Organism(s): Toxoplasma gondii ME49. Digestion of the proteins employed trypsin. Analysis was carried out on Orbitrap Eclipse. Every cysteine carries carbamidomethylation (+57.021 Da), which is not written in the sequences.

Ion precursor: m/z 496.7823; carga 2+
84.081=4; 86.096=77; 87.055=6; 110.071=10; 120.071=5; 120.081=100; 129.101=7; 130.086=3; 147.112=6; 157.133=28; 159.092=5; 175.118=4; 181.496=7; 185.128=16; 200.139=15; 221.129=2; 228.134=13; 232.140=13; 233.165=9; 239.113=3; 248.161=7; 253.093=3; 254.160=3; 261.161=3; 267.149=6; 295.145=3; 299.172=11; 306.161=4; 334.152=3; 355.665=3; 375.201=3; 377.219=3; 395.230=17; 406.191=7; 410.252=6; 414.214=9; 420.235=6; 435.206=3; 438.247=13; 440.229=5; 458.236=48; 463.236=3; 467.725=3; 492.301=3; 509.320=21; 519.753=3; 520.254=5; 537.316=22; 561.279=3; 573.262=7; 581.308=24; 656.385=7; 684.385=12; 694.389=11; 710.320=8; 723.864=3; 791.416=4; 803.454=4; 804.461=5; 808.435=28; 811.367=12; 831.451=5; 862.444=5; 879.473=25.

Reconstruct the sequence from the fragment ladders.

With m/z 496.7823 and charge 2+, the precursor has a neutral mass of 991.550 Da.

Take water plus a proton (19.018) as the start and read the y series from the C-terminus:
y1 147.112: +128.094 = K
y2 248.161: +101.049 = T
y3 395.230: +147.069 = F
y4 581.308: +186.078 = W
y5 694.389: +113.081 = L/I
y6 808.435: +114.046 = N
y7 879.473: +71.038 = A
The whole peptide (MH+) lies 113.08 above the last y ion, matching L/I

b series (read from the N-terminus; start 1.007, a proton):
b2 185.128: +184.121 = maybe A + L/I; order not shown
b3 299.172: +114.044 = N

Peptide match LANIWFTK; calc. mass 991.549 Da. The masses do not tell L from I, so that choice is not read from the ladders.

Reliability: firm, 99%
Ion assignments: Imm-K-NH3 = 84.081, Imm-L/I = 86.096, Imm-N = 87.055, Imm-F = 120.081, y(1)-H2O = 129.101, y(1)-NH3 = 130.086, y(1) = 147.112, a(2) = 157.133, Imm-W = 159.092, b(2) = 185.128, int(NI-CO) = 200.139, int(NI) = 228.134, y(2) = 248.161, b(3) = 299.172, int(WF-CO) = 306.161, int(WF) = 334.152, y(3)-H2O = 377.219, y(3) = 395.230, int(NIW) = 414.214, int(WFT) = 435.206, int(NIWF) = 561.279, y(4) = 581.308, y(5) = 694.389, y(6)-NH3 = 791.416, y(6) = 808.435, y(7)-NH3 = 862.444, y(7) = 879.473
Another precursor seems to contribute: RPPSVFFINITHDPEGR, charge 4, m/z 496.26; its peaks: y(1) = 175.118, y(2) = 232.140, b(2) = 254.160, b(4) = 438.247, y(4) = 458.236, b(5) = 537.316, y(5) = 573.262, b(6) = 684.385, y(6) = 710.320, y(7) = 811.367, b(7) = 831.451